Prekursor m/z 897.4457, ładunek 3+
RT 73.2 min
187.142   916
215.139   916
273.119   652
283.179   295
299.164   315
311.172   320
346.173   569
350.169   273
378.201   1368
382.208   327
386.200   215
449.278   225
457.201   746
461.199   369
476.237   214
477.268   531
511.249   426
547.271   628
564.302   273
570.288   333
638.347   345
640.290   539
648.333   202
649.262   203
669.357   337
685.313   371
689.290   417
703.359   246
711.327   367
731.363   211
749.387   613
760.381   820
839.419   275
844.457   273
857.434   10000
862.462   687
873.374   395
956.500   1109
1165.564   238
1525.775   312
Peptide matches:
* TIYVSGQIGMDPSSGQLVPGGVAEEAK: 0.99
Precursor error: -4.3 ppm
Share of listed intensity explained: 83%
Backbone bonds with an ion: 13 of 26
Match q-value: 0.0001
Ions assigned:
- 187.14: a2+
- 215.14: b2+
- 273.12: SGQ internal
- 311.17: VPGG internal
- 350.17: YVS internal
- 378.20: b3+
- 382.21: PGGVA internal
- 386.20: SGQI internal
- 449.28: a4+
- 457.20: PSSGQ internal
- 476.24: y4+
- 477.27: b4+
- 511.25: PGGVAE internal
- 547.27: y5+
- 564.30: b5+
- 570.29: PSSGQL internal
- 703.36: y7+
- 731.36: b7-H2O+
- 749.39: b7+
- 760.38: y8+
- 839.42: y9-H2O+
- 844.46: b8-H2O+
- 857.43: y9+
- 862.46: b8+
- 956.50: y10+
- 1165.56: b11+
- 1525.78: y16+

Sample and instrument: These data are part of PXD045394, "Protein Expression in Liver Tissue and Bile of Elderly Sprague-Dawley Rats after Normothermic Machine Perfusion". The sample material stems from Rattus norvegicus. The study asks how donor age affects liver graft quality during normothermic ex vivo machine perfusion. Livers from 3- and 12-month-old rats were either perfused for 6 hours at 37 °C or kept in static cold storage as reference (6 per group). Liver tissue and bile after perfusion were analysed by label-free proteomics. Experimental condition: strain: Sprague-Dawley; material: liver tissue. Proteolysis was carried out with trypsin. The data come from impact II.